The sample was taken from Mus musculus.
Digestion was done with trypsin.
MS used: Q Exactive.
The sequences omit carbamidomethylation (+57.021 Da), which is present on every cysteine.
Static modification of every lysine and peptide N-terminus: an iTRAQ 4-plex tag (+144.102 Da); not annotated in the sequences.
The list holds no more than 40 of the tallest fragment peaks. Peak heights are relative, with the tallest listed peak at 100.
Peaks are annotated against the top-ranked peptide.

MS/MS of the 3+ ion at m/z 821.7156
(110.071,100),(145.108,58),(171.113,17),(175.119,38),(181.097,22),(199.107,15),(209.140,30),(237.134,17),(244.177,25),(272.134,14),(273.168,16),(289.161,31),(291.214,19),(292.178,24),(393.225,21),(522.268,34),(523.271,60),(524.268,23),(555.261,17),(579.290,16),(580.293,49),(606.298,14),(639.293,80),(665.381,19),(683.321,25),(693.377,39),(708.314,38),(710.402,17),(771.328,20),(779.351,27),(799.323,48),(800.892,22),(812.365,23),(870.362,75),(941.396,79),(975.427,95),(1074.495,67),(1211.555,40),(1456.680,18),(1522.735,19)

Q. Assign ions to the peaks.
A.
110.071: Imm-H
975.427: y7
639.293: b4
941.396: b7
870.362: b6
1074.495: y8
145.108: tag ion
799.323: b5
1211.555: y9
175.119: y1
289.161: y2
209.140: int. HV-CO
683.321: y5
292.178: b1
812.365: y6
524.268: b3
181.097: int. PT-H2O
393.225: b2
771.328: a5
1522.735: y12
171.113: int. PT-CO
237.134: int. HV
555.261: y4
199.107: int. PT
272.134: y2-NH3

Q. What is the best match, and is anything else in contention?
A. FTMDCAAPTIHVYEQHENR (99%)

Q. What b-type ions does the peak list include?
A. b1, b2, b3, b4, b5, b6 and b7.

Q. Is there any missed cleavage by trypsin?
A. None.

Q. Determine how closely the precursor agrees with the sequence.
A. From the calculated m/z, 821.7149, an error of +0.8 ppm follows.